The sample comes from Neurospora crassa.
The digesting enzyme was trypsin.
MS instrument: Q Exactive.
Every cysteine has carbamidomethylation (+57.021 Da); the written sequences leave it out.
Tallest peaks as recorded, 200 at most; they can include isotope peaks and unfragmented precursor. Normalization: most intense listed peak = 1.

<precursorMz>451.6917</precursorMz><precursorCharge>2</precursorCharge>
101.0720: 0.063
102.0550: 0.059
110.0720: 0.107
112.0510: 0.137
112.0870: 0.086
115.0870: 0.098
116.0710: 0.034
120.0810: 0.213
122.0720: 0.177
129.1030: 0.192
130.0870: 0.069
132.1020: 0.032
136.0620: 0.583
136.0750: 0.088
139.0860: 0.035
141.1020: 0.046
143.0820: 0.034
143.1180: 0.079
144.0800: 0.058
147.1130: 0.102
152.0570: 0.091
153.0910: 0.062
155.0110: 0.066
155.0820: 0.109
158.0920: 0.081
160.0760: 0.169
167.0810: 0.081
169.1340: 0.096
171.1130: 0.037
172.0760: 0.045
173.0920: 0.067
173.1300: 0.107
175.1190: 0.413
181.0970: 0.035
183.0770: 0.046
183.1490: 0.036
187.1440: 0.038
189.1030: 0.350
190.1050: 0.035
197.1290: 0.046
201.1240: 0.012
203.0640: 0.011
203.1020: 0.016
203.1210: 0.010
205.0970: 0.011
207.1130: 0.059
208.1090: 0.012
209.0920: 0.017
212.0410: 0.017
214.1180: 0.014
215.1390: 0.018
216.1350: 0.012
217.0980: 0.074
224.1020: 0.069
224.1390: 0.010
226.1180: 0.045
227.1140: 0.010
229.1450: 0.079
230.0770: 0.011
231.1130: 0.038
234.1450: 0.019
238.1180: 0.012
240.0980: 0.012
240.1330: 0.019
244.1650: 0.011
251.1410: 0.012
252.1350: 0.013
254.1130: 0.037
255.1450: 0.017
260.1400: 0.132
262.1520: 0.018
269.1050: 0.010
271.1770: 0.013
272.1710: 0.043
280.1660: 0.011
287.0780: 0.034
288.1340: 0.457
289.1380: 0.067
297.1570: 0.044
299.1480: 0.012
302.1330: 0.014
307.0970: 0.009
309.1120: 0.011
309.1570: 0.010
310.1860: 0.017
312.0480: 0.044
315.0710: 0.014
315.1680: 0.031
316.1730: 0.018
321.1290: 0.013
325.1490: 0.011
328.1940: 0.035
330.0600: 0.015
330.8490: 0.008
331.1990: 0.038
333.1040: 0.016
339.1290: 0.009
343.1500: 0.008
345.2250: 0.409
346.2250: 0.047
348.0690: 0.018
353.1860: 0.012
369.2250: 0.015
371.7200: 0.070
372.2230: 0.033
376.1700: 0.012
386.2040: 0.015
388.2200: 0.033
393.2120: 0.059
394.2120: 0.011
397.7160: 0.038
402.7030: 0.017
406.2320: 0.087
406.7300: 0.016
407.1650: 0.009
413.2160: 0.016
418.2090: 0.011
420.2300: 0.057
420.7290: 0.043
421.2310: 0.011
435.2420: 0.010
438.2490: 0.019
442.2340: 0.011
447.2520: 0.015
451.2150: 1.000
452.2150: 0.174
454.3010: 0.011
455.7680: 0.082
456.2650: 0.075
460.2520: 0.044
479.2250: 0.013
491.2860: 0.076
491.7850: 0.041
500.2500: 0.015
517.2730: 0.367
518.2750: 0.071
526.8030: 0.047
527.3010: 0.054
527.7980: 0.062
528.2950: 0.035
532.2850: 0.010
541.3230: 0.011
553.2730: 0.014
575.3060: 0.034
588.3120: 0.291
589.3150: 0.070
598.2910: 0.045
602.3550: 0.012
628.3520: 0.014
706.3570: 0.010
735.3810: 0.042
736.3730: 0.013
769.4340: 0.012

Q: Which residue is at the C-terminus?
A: Arginine, symbol R.

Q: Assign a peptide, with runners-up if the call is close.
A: S[+79.9663]FAGDGLR
Est. probability: 0.99

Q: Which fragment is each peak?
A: immonium R-NH3 (112.09), immonium F (120.08), y1-NH3 (158.09), y1 (175.12), b2-H3PO4 (217.10), GDG internal (230.08), y2-NH3 (271.18), a2 (287.08), b3-H3PO4 (288.13), b3-H3PO4 isotope (289.14), b2 (315.07), y3 (345.23), y3 isotope (346.23), precursor-H3PO4++ (402.70), y4 (460.25), y5-NH3 (500.25), y5 (517.27), y5 isotope (518.28), y6 (588.31), y6 isotope (589.32), y7 (735.38)

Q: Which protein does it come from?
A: Phospholipid-transporting ATPase (NCU03818, Q1K7F7), residues 142 to 149.

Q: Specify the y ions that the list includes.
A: y1, y3, y4, y5, y6 and y7.

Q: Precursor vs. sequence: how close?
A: Calc. m/z 451.6920, error -0.7 ppm.